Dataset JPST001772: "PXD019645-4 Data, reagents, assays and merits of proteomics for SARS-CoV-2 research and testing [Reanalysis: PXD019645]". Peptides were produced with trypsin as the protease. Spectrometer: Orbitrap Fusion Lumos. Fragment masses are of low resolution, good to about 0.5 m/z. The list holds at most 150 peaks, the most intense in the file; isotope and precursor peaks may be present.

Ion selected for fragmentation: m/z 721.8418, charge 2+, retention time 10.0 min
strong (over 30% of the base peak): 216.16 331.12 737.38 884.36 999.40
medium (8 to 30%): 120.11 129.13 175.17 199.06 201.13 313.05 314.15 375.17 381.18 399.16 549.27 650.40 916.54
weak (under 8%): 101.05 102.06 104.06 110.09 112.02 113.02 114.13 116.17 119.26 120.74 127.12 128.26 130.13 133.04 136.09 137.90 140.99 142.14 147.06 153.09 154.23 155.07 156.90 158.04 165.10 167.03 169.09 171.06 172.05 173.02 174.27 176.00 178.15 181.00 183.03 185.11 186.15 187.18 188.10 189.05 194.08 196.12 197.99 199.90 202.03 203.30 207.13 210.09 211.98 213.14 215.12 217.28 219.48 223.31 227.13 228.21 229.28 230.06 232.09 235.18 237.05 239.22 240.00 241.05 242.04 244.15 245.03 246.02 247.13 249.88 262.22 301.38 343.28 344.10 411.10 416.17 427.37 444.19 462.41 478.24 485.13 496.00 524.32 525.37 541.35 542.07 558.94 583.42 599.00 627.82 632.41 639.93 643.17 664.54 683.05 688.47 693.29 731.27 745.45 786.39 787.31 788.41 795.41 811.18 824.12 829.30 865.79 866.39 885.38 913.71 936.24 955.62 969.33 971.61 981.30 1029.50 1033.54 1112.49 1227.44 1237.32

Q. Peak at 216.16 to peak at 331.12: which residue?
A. The residue mass of aspartate (D) is 115.03, which matches the gap of 114.96.

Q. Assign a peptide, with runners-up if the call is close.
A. {"TNDLDFSTSSLSR": "near certain"}

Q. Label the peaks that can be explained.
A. 120.11 immonium F; 158.04 y1-NH3; 175.17 y1; 188.10 a2; 197.99 b2-H2O; 199.06 b2-NH3; 216.16 b2; 244.15 y2-H2O; 245.03 y2-NH3; 262.22 y2; 313.05 b3-H2O; 314.15 b3-NH3; 331.12 b3; 375.17 y3; 416.17 a4; 462.41 y4; 541.35 b5-H2O; 542.07 b5-NH3; 549.27 y5; 632.41 y6-H2O; 650.40 y6; 737.38 y7; 884.36 y8; 885.38 y8 isotope; 999.40 y9; 1227.44 y11